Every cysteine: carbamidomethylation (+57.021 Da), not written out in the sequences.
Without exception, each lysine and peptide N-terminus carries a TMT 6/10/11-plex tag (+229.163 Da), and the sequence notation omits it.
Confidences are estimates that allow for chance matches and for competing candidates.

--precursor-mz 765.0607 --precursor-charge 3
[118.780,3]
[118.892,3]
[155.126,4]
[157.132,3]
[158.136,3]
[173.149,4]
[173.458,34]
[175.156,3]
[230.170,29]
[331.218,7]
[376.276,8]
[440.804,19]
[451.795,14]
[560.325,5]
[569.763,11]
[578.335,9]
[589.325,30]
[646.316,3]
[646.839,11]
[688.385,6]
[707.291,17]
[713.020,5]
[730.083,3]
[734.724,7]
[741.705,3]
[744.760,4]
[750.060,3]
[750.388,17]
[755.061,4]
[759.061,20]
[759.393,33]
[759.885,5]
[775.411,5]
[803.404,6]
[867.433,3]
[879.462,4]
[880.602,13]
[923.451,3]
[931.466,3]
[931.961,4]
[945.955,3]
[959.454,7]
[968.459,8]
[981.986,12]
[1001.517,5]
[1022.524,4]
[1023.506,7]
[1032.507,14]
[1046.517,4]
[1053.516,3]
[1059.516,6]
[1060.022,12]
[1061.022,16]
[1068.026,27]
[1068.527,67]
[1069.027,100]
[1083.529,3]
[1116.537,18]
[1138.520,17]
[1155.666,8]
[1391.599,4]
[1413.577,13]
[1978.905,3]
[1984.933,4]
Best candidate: TTQQSPEDCDFKK with a sodium ion in place of a proton (+21.982 Da); the site is not settled (very likely)
Source protein: Cathelicidin antimicrobial peptide (CAMP, P49913) | Position in protein: 89-101 | Organism: Homo sapiens | Precursor neutral mass: 2292.160 Da
What each peak is:
230.17 intact tag
331.22 b1
376.28 y1
440.80 y3^2
560.33 b3
578.34 y5^2
646.84 y6^2
688.39 b4
759.06 p-H2O^3
759.39 p-NH3^3
759.89 y8^2
775.41 b5
803.40 y9^2
867.43 y10^2
880.60 y3
931.47 y11^2
931.96 y11^2 isotope
959.45 b12^2
981.99 y12^2
1001.52 b7
1138.52 b8
1155.67 y5
1413.58 b10

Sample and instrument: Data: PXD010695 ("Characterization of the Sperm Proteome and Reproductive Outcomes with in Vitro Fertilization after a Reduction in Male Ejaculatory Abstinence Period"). The sample was sourced from Homo sapiens. Sperm proteins digested with trypsin; label-free LC-MS/MS proteomics and analysis of lysine modifications (trimethyl, butyryl, propionyl, malonyl). Conditions of this sample: material: sperm from semen; clinical group: normal. Digestion of the proteins employed trypsin. Acquisition details: instrument Orbitrap Fusion, fragmentation HCD.